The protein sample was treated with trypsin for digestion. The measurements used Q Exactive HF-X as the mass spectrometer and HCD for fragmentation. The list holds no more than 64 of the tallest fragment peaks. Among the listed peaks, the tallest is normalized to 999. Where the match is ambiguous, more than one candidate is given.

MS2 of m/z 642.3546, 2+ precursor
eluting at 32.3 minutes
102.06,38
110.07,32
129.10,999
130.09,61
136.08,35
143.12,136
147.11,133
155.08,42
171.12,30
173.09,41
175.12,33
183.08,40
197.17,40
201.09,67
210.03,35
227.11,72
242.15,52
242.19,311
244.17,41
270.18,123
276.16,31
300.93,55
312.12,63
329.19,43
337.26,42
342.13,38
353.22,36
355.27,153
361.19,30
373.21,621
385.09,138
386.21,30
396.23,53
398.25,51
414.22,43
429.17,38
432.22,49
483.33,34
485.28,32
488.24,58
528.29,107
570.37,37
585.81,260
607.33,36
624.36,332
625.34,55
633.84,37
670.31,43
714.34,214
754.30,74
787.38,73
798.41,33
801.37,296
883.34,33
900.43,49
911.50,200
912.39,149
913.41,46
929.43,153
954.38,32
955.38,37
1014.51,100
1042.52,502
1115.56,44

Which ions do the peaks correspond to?
immonium E	102.06
y1-H2O	129.10
y1-NH3	130.09
y1	147.11
internal PE	227.11
internal IQ	242.15
b2	242.19
y2	276.16
internal IQS	329.19
b3-H2O	337.26
internal PED	342.13
b3	355.27
y3	373.21
internal SPED	429.17
b4	483.33
y4	488.24
b5	570.37
y10 2+	585.81
p-NH3 2+	633.84
y6	714.34
y7	801.37
b8	911.50
y8	929.43
y9	1042.52

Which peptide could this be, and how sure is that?
IKIQSPEDPEK [almost certain]

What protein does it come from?
DNA-directed RNA polymerase subunit beta (rpoB, A0AB35G0Y6, Leuconostoc gelidum), residues 355 to 365.

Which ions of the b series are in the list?
b2, b3, b4, b5 and b8.